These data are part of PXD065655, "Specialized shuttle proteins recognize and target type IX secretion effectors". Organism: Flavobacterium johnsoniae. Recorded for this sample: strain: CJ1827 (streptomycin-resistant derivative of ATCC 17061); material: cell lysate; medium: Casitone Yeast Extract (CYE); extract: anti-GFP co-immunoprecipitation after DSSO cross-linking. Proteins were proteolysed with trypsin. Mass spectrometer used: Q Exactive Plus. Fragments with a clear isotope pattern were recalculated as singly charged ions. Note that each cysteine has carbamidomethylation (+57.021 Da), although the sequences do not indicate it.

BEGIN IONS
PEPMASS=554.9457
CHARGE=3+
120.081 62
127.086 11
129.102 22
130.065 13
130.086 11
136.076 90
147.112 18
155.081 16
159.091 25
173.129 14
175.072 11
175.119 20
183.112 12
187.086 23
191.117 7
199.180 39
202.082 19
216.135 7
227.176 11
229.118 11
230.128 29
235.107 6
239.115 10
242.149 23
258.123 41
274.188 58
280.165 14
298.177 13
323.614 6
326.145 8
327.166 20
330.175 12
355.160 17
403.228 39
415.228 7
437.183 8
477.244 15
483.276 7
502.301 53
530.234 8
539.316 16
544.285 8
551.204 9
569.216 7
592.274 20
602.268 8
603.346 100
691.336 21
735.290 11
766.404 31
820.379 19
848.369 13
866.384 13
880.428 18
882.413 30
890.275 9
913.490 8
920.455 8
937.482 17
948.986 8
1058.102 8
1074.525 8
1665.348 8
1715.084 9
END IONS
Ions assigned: [(175.119, "y1 +R"), (274.188, "y2 +V"), (403.228, "y3 +E"), (502.301, "y4 +V"), (603.346, "y5 +T"), (766.404, "y6 +Y"), (937.482, "y8 +GN"), (258.123, "b2 +AW"), (920.455, "y8-NH3"), (1074.525, "y10-NH3"), (230.128, "a2"), (127.086, "internal-GP-CO"), (155.081, "internal-GP"), (202.082, "internal-SN"), (229.118, "internal-VE"), (326.145, "internal-GPGN"), (136.076, "Imm-Y"), (159.091, "Imm-W")]
Best candidate: AWSNLGPGNYTVEVR [confident, 99%]
Mods: none
Formula: C74H111N21O23
Theoretical neutral mass: 1661.8162 Da
Backbone bonds with an ion: 8 of 14
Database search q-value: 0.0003
Protein's organism: Flavobacterium johnsoniae
Neutral mass: 1661.815 Da